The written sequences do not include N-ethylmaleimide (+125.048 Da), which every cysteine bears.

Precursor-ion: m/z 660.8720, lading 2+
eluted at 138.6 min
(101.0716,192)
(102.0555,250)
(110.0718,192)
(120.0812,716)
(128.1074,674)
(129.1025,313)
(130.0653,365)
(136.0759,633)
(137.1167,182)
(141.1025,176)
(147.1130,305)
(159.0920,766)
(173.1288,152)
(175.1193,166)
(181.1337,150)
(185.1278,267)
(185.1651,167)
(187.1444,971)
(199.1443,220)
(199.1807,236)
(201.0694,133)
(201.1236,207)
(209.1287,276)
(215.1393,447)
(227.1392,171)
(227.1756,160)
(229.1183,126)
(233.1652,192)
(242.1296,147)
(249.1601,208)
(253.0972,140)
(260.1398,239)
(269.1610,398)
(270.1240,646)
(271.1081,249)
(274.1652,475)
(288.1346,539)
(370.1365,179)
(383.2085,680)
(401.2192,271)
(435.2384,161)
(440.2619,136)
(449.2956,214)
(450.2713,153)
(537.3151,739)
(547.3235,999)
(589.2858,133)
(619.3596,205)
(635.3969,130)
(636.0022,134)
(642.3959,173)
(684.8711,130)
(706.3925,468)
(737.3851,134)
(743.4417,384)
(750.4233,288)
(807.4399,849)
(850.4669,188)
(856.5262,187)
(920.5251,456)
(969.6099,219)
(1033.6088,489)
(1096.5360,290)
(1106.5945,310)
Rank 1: WTLLTSALLM(+15.99)R 99%
Modified residues: oxidation on M10
Formula: C60H101N15O16S
Matched intensity: 34%
Backbone bonds with an ion: 7 of 10
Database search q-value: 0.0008
Source protein: Geranylgeranyl transferase type-2 subunit alpha (RabGGTa, Q9VN77)
Measured neutral mass: 1319.729 Da
Order taken from the database: W1-T2, A7-L8, L9-M10
Interpreted peaks: {"y1": 175.12, "y3": 435.24, "y5": 619.36, "y6": 706.39, "y7": 807.44, "y8": 920.53, "y9": 1033.61, "b2": 288.13, "b3": 401.22, "y6-CH4SO": 642.40, "y7-CH4SO": 743.44, "y8-CH4SO": 856.53, "y9-CH4SO": 969.61, "b2-H2O": 270.12, "b3-H2O": 383.21, "a2": 260.14, "imm. W": 159.09}

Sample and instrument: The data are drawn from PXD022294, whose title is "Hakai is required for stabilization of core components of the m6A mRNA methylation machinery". The sample under study is from Drosophila melanogaster. The study asks how the E3 ubiquitin ligase Hakai contributes to the m6A mRNA methyltransferase complex in Drosophila S2R+ cells. Proteome analyses compared Hakai-depleted cells with lacZ dsRNA control cells using SILAC forward and reverse label swaps, and label-free proteomes were acquired for control knockdowns. Experimental condition: strain: S2R+; material: cells; silac mix: Hakai knockdown (heavy) vs lacZ control knockdown (light), forward. Digested with trypsin. MS/MS on Q Exactive Plus, fragmentation by HCD.